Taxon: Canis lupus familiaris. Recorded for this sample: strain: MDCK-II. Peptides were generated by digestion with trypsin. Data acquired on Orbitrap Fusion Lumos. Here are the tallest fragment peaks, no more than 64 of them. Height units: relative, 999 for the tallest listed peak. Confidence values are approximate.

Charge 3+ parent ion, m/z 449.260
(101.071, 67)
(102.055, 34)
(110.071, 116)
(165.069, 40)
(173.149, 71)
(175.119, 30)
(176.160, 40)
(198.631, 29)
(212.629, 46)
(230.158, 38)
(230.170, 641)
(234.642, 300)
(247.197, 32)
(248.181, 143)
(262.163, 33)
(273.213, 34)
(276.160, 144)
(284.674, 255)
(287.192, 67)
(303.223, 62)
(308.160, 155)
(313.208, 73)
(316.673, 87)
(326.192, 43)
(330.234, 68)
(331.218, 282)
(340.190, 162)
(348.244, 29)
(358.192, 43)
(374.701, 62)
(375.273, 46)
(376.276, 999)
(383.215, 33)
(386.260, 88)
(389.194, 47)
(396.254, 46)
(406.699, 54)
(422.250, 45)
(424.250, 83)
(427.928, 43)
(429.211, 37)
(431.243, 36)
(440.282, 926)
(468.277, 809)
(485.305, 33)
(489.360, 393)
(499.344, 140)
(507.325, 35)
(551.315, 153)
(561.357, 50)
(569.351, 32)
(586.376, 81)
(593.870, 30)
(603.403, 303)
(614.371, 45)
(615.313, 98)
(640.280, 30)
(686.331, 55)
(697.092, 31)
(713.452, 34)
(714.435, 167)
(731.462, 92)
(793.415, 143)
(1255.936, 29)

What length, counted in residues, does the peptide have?
Length: 7 residues.

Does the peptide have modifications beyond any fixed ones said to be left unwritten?
Yes, modified as follows: a TMT 6/10/11-plex tag on the N-terminus, oxidation on M3 and a TMT 6/10/11-plex tag on K7.

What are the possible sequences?
[+229.1629]-THM[+15.9949]QNIK[+229.1629], 0.99

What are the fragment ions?
101.07 [imm. Q], 110.07 [imm. H], 230.17 [tag ion], 234.64 [b2 2+], 303.22 [a1], 308.16 [b3 2+], 331.22 [b1], 376.28 [y1], 427.93 [p-CH4SO 3+], 429.21 [b5 2+], 431.24 [y5-NH3 2+], 440.28 [a2], 468.28 [b2], 489.36 [y2], 551.32 [b3-CH4SO], 586.38 [y3-NH3], 603.40 [y3], 615.31 [b3], 713.45 [y4-H2O], 714.44 [y4-NH3], 731.46 [y4], 793.42 [b5-CH4SO]

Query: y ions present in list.
y1, y2, y3 and y4.

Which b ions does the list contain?
b1, b2, b3 and b5.

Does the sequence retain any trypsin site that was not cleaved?
None present.

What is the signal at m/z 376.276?
The annotation at m/z 376.276 is y1, which stands for the last residue (K), charge 1+.